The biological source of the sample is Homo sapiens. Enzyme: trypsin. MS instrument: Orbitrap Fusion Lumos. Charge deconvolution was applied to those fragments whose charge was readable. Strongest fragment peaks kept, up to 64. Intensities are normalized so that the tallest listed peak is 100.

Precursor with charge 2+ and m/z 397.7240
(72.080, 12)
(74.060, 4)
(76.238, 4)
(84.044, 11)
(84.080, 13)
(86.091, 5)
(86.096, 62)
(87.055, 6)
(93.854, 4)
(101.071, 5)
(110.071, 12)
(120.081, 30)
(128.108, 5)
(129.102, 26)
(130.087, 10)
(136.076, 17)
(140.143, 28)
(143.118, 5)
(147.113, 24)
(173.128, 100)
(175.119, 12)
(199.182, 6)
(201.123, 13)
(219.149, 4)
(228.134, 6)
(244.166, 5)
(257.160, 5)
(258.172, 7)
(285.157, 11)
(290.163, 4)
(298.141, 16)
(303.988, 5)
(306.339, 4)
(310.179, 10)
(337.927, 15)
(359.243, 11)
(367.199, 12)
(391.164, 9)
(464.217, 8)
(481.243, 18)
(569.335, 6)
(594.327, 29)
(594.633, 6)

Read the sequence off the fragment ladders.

For precursor m/z 397.7240 and charge 2+: neutral mass 793.433 Da.

The y-ion series, read from the C-terminus, with a start of 19.018 (water plus a proton):
y1 147.113: +128.095 = K
y2 310.179: +163.066 = Y
y3 367.199: +57.020 = G
y4 481.243: +114.044 = N
y5 594.327: +113.084 = L/I
From the last y ion to the intact peptide (MH+): 200.11 = a gap, perhaps L/I + S, or T + V

These steps get as far as <200.11>LNGYK, leaving the gaps open. L = Leu or Ile.

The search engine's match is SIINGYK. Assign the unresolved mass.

SI weighs 200.116, for the gap of 200.11.
Calculated mass 793.433 Da; observed 793.433 Da.

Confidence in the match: confident
Peak assignments: [(84.080, "imm(K-17)"), (86.096, "imm(L/I)"), (87.055, "imm(N)"), (129.102, "y1-18"), (130.087, "y1-17"), (136.076, "imm(Y)"), (147.113, "y1"), (173.128, "a2"), (201.123, "b2"), (228.134, "IN internal"), (285.157, "ING internal"), (310.179, "y2"), (367.199, "y3"), (464.217, "y4-17"), (481.243, "y4"), (594.327, "y5")]